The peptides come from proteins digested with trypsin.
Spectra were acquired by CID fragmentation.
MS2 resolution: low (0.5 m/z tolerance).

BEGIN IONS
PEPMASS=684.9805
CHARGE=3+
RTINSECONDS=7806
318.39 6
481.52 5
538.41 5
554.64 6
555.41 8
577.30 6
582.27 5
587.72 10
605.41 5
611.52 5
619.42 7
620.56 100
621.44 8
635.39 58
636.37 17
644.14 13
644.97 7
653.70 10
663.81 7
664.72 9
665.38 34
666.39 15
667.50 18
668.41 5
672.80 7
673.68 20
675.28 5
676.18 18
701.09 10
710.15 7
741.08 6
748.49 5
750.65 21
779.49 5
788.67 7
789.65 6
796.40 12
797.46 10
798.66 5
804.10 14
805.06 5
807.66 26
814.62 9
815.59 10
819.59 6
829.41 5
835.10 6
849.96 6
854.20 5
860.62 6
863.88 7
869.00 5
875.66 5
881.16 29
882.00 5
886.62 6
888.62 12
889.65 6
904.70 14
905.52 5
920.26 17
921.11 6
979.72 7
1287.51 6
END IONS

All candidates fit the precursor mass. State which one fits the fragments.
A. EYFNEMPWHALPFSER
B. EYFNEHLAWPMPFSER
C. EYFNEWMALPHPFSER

EYFNEMPWHALPFSER, option A. For the b and y ions, the match counts are 14 for A, 12 for B and 10 for C.

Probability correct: 0.99
Assignments:
m/z 620.56: y10++
m/z 635.39: y5+
m/z 665.38: b5-H2O+
m/z 881.16: y14++
m/z 807.66: y13++
m/z 750.65: y12++
m/z 636.37: y5+ isotope
m/z 666.39: b5-H2O+ isotope
m/z 796.40: b6-H2O+
m/z 587.72: y14+++
m/z 653.70: b10++
m/z 701.09: b11-H2O++
m/z 1287.51: b10-H2O+
m/z 819.59: y7+
m/z 875.66: b14++
m/z 748.49: y6+
m/z 538.41: y4+